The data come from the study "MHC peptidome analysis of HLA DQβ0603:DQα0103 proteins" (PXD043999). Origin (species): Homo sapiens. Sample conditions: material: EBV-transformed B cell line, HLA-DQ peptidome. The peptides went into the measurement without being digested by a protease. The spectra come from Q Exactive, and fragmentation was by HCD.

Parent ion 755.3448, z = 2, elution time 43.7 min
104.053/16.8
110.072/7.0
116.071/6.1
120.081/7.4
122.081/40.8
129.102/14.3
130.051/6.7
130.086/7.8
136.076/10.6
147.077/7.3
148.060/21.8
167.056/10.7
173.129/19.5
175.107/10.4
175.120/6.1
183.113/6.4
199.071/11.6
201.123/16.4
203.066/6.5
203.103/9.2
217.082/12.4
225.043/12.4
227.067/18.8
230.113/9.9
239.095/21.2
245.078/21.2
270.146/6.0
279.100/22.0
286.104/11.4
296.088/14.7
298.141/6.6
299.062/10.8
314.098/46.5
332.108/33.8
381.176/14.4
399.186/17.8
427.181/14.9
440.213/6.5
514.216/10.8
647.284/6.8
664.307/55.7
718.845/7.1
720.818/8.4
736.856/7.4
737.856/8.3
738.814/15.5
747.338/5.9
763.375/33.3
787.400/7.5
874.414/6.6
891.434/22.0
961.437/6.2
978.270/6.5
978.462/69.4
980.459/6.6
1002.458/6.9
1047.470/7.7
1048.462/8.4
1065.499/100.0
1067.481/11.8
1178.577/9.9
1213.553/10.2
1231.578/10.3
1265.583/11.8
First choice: EDSLSSQVRTQME (99%)
Modified residues: none
Molecular formula: C59H100N18O26S
Theoretical neutral mass: 1508.6777 Da
Precursor mass error: -1.7 ppm
Share of listed intensity explained: 61%
Cleavages seen: 9 of 12
Protein: Integral membrane protein 2C (ITM2C, Q9NQX7)
Protein's organism: Homo sapiens
Residues the ladder does not order: E1-D2, R9-Q11
Marked peaks:
104.05 M immonium
130.05 y1-H2O
148.06 y1
173.13 internal SL-CO
183.11 internal SL-H2O
201.12 internal SL
203.07 internal DS
217.08 a2
227.07 b2-H2O
230.11 internal TQ
245.08 b2
279.10 y2
314.10 b3-H2O
332.11 b3
427.18 b4-H2O
514.22 b5-H2O
647.28 y5-NH3
664.31 y5
763.38 y6
874.41 y7-NH3
891.43 y7
961.44 y8-NH3
978.46 y8
1048.46 y9-NH3
1065.50 y9
1178.58 y10
1231.58 b11